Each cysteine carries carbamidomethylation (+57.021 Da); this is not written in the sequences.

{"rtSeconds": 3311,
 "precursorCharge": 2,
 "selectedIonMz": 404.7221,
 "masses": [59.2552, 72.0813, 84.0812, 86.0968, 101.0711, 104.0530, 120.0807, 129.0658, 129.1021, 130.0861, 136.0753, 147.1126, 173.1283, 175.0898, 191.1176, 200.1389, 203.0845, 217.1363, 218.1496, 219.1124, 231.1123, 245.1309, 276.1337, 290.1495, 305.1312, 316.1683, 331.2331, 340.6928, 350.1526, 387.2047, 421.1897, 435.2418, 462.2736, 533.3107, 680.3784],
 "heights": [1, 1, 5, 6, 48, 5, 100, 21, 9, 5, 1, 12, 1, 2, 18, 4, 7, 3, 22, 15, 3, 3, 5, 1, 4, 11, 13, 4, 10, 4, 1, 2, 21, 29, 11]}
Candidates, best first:
- GAFAMLAK (high, 99%)
Modified residues: none; Theoretical neutral mass: 807.4313 Da; Precursor mass error: -2.0 ppm; Share of listed intensity explained: 97%; Backbone bonds with an ion: 6 of 7; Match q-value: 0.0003; Measured neutral mass: 807.430 Da; Order not shown by the fragments: G1-A2
Peak labels:
* 120.0807 = immonium F
* 101.0711 = a2
* 533.3107 = y5
* 218.1496 = y2
* 462.2736 = y4
* 129.0658 = b2
* 191.1176 = internal AF-CO
* 219.1124 = internal AF
* 331.2331 = y3
* 147.1126 = y1
* 680.3784 = y6
* 316.1683 = internal AML
* 350.1526 = internal FAM
* 129.1021 = y1-H2O
* 203.0845 = internal AM
* 86.0968 = immonium L/I
* 84.0812 = immonium K-NH3
* 276.1337 = b3
* 130.0861 = y1-NH3
* 104.0530 = immonium M
* 340.6928 = y6++
* 200.1389 = y2-H2O
* 387.2047 = internal AMLA
* 245.1309 = internal ML
* 217.1363 = internal ML-CO
* 175.0898 = internal AM-CO
* 290.1495 = internal AFA
* 421.1897 = internal AFAM

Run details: The sample comes from Segatella baroniae B14. Conditions of this sample: strain: B14; material: cells; medium: M2-B. The digestion used trypsin. Instrument used: Q Exactive HF. Fragmentation used: HCD.